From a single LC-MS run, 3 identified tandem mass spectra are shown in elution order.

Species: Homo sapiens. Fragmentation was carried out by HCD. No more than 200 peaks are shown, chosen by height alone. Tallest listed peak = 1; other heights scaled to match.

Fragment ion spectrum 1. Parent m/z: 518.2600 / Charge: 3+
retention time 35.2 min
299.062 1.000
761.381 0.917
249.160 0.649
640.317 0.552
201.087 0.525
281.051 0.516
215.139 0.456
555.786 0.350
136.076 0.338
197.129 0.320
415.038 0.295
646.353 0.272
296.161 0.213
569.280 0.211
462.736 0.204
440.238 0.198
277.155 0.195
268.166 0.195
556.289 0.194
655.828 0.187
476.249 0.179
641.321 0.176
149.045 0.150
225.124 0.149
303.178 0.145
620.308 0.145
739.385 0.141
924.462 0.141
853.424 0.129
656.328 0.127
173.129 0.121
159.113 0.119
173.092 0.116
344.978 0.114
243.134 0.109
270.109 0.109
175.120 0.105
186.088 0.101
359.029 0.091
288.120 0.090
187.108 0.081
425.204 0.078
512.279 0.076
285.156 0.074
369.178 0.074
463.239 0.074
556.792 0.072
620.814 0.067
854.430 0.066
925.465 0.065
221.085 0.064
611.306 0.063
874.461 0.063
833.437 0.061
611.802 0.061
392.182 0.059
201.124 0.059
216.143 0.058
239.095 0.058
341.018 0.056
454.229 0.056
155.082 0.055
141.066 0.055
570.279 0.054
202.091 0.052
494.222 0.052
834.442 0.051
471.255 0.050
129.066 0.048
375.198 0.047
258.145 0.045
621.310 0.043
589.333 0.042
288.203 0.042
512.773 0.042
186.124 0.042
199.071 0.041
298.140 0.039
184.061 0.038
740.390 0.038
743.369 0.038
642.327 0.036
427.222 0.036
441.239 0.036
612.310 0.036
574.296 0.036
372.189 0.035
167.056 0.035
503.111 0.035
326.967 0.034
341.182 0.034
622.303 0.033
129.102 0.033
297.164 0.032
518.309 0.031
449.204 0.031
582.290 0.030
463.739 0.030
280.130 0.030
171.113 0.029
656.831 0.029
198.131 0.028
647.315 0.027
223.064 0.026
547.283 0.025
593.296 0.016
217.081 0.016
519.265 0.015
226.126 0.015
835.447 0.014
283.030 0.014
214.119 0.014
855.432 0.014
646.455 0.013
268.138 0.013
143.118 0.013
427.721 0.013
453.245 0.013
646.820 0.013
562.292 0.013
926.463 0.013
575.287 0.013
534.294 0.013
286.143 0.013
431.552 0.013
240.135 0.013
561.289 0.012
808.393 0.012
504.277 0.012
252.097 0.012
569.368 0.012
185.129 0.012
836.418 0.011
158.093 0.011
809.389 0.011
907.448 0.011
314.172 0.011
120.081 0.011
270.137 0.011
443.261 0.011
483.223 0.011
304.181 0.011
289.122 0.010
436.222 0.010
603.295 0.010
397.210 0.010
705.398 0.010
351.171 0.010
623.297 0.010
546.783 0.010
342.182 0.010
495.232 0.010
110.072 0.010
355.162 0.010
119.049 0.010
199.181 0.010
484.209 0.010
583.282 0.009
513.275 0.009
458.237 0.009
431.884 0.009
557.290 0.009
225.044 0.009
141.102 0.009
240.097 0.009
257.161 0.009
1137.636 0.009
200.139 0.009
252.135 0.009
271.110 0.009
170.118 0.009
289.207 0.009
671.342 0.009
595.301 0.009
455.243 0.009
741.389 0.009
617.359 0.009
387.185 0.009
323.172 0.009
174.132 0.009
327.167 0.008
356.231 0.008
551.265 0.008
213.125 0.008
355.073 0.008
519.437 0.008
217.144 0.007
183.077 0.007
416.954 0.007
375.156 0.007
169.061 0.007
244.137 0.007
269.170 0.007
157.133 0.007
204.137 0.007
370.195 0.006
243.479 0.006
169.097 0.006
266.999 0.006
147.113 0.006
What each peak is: imm. H (110.072), y1-NH3 (158.093), y1 (175.120), a2 (215.139), a2 M+1 (216.143), a2 M+2 (217.144), b2-H2O (225.124), b2-H2O M+1 (226.126), internal SVA-H2O (240.135), b2 (243.134), b2 M+1 (244.137), internal SVA (258.145), internal AES-H2O (270.109), internal AES-H2O M+1 (271.110), internal VAN (285.156), internal AES (288.120), internal AES M+1 (289.122), b3-H2O (296.161), b3-H2O M+1 (297.164), y2 (303.178), y2 M+1 (304.181), b3 (314.172), y6²⁺ (370.195), internal SVAN (372.189), internal AESV (387.185), b4-H2O (425.204), y7²⁺ (427.222), y7²⁺ M+1 (427.721), y3 (440.238), y3 M+1 (441.239), y8-NH3²⁺ (454.229), y8²⁺ (462.736), y8²⁺ M+1 (463.239), y8²⁺ M+2 (463.739), y10-H2O²⁺ (546.783), y4-H2O (551.265), y10²⁺ (555.786), y10²⁺ M+1 (556.289), y10²⁺ M+2 (556.792), y10²⁺ M+3 (557.290), y4 (569.280), y4 M+1 (570.279), b6-H2O (611.306), b6-H2O M+1 (612.310), y11²⁺ (620.308), y11²⁺ M+1 (620.814), y11²⁺ M+2 (621.310), y5-H2O (622.303), y5-NH3 (623.297), y5 (640.317), y5 M+1 (641.321), y5 M+2 (642.327), y12-H2O²⁺ (646.820), y12-NH3²⁺ (647.315), y12²⁺ (655.828), y12²⁺ M+1 (656.328), y12²⁺ M+2 (656.831), y6 (739.385), y6 M+1 (740.390), y6 M+2 (741.389), y7 (853.424), y7 M+1 (854.430), y7 M+2 (855.432), y8-NH3 (907.448), y8 (924.462), y8 M+1 (925.465), y8 M+2 (926.463)
Putative IDs:
* Q[Deamidated]LAESVANVAEHQR: 99%
Precursor neutral mass: 1551.758 Da

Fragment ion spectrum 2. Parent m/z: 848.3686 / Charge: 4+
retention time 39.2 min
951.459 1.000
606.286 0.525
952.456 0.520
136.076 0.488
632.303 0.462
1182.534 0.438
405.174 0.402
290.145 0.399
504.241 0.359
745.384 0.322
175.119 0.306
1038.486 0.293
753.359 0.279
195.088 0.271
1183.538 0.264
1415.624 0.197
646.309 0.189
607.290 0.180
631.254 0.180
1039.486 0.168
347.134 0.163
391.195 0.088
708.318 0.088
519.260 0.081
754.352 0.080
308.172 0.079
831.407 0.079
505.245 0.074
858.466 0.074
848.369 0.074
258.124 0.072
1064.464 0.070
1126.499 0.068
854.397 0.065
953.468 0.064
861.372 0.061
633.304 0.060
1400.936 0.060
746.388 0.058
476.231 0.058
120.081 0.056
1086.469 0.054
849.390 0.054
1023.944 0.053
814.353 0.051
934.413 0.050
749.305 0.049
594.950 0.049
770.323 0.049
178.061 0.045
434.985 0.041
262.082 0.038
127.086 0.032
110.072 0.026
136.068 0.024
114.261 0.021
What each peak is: imm. H (110.072), imm. F (120.081), imm. Y (136.076), y1 (175.119), b2 (195.088), y2 (290.145), b3 (308.172), y3 (391.195), y8²⁺ (476.231), y4 (519.260), y5 (606.286), y5 M+1 (607.290), internal PSQM[Oxidation]NG (631.254), b6 (646.309), b13²⁺ (708.318), y6 (753.359), precursor⁴⁺ (848.369), y7 (854.397), y8-NH3 (934.413), y8 (951.459), y8 M+1 (952.456), y9 (1038.486), y9 M+1 (1039.486), y11 (1182.534), y11 M+1 (1183.538), b13 (1415.624)
Putative IDs:
* GHISNHPSSFGMYPSQM[Oxidation]NGYGSSPTFSQTDR: 90%
Precursor neutral mass: 3389.445 Da

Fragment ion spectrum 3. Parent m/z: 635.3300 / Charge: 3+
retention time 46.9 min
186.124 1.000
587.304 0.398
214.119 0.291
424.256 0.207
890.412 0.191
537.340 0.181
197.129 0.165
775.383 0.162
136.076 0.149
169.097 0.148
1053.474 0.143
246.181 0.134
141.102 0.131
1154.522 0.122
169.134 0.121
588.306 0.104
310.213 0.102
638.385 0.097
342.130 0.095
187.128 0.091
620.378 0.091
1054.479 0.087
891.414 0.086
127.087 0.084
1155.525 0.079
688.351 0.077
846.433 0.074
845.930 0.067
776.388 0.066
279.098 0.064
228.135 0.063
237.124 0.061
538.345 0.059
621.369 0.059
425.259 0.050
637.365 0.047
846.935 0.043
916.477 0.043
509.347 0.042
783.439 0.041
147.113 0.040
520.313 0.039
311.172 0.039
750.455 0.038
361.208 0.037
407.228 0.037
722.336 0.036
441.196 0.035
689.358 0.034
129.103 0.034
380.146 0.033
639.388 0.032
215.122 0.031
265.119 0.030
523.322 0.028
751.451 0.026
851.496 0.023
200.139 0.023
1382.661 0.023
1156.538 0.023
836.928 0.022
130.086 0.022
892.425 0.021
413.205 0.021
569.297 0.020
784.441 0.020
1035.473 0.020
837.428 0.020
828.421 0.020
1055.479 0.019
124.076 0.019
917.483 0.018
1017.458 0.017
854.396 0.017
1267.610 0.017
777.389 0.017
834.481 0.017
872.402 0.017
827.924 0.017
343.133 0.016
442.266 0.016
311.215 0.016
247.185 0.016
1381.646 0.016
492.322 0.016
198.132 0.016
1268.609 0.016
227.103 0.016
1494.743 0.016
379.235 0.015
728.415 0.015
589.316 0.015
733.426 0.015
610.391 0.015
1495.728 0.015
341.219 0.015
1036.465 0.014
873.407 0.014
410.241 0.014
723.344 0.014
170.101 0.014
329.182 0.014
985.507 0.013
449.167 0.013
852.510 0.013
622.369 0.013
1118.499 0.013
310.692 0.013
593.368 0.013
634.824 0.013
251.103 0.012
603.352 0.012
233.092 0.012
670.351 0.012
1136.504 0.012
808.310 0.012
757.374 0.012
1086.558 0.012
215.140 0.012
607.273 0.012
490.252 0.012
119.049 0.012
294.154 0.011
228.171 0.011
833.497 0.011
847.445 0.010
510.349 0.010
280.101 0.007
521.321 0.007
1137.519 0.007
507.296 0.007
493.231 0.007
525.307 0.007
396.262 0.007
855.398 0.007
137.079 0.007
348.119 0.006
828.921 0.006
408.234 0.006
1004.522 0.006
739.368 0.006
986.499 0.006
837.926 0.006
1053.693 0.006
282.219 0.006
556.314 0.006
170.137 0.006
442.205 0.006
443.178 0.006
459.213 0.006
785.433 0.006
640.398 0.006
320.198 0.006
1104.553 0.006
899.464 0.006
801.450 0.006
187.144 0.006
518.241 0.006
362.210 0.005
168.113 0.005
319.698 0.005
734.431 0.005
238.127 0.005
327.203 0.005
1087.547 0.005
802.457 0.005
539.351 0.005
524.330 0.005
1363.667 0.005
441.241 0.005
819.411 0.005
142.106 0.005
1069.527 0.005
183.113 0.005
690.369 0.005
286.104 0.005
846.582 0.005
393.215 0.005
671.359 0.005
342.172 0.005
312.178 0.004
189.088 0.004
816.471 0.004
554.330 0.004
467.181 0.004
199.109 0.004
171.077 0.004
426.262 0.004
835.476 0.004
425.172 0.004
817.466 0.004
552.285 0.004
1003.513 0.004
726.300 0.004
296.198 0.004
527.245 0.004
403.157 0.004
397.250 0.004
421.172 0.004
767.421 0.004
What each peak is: y1-H2O (129.103), y1-NH3 (130.086), imm. Y (136.076), imm. Y M+1 (137.079), y1 (147.113), internal VP-CO (169.134), internal VP-CO M+1 (170.137), internal ST-H2O (171.077), a2 (186.124), a2 M+1 (187.128), internal IT-CO (187.144), internal ST (189.088), internal VP (197.129), internal VP M+1 (198.132), internal TP (199.109), internal IN-CO (200.139), b2 (214.119), b2 M+1 (215.122), internal IT (215.140), internal PE (227.103), internal IN (228.135), y2-H2O (228.171), internal TY-CO (237.124), internal TY-CO M+1 (238.127), y2 (246.181), y2 M+1 (247.185), internal YD-CO (251.103), internal TY (265.119), internal YD (279.098), internal YD M+1 (280.101), y5²⁺ (294.154), internal VPV (296.198), internal PVI (310.213), b3 (311.172), internal PVI M+1 (311.215), b3 M+1 (312.178), internal VIN (327.203), internal NIT (329.182), internal INI (341.219), internal PED (342.130), internal PED M+1 (343.133), y3 (361.208), y3 M+1 (362.210), internal TYD (380.146), b4-NH3 (393.215), b4 (410.241), internal PVIN (424.256), internal PVIN M+1 (425.259), internal PVIN M+2 (426.262), internal PEDV (441.196), internal INIT (442.266), internal TPED (443.178), internal TYDS (467.181), y4 (490.252), internal ITYD (493.231), b5 (523.322), b5 M+1 (524.330), y9²⁺ (527.245), internal PVINI (537.340), internal PVINI M+1 (538.345), internal PVINI M+2 (539.351), y5-H2O (569.297), y5 (587.304), y5 M+1 (588.306), b6 (637.365), internal PVINIT (638.385), internal PVINIT M+1 (639.388), internal PVINIT M+2 (640.398), y6 (688.351), y6 M+1 (689.358), b7-NH3 (733.426), b7-NH3 M+1 (734.431), b7 (750.455), y7-H2O (757.374), y7 (775.383), y7 M+1 (776.388), y7 M+2 (777.389), b8-H2O (833.497), b8-NH3 (834.481), y15-H2O²⁺ (836.928), y15-H2O²⁺ M+1 (837.428), y15-H2O²⁺ M+2 (837.926), y15²⁺ (845.930), y15²⁺ M+1 (846.433), y15²⁺ M+2 (846.935), y15²⁺ M+3 (847.445), b8 (851.496), y8-H2O (872.402), y8-H2O M+1 (873.407), y8 (890.412), y8 M+1 (891.414), y8 M+2 (892.425), y9-H2O (1035.473), y9 (1053.474), y9 M+1 (1054.479), y9 M+2 (1055.479), y10-H2O (1136.504), y10 (1154.522), y10 M+1 (1155.525), y10 M+2 (1156.538), y11 (1267.610), y11 M+1 (1268.609), y12 (1381.646), y12 M+1 (1382.661), y13 (1494.743)
Putative IDs:
* NVPVINITYDSTPEDVK: 90%
Precursor neutral mass: 1902.968 Da